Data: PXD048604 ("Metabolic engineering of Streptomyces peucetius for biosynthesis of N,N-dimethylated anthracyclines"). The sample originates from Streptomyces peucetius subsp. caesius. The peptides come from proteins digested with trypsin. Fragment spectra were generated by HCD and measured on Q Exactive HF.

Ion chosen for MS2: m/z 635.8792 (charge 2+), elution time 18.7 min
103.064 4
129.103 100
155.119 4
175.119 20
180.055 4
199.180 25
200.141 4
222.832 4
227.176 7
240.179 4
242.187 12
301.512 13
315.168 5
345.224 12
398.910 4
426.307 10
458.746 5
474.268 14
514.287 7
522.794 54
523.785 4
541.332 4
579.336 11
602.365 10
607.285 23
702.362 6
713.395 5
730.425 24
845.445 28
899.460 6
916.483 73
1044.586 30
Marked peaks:
mz,ion
175.119,y1 +R
345.224,y3 +AV
474.268,y4 +E
602.365,y5 +K
730.425,y6 +Q
845.445,y7 +D
916.483,y8 +A
458.746,y8^2
1044.586,y9 +K
522.794,y9^2
579.336,y10^2 +L
227.176,b2 +LL
426.307,b4 +KA
541.332,b5 +D
713.395,y6-NH3
899.460,y8-NH3
514.287,y9-NH3^2
199.180,a2
200.141,int KA
242.187,int LK
315.168,int KAD
Suggested sequence: LLKADQKEAVR
Conf.: 99%
Mass error: +2.6 ppm | Share of listed intensity explained: 68% | Precursor neutral mass: 1269.744 Da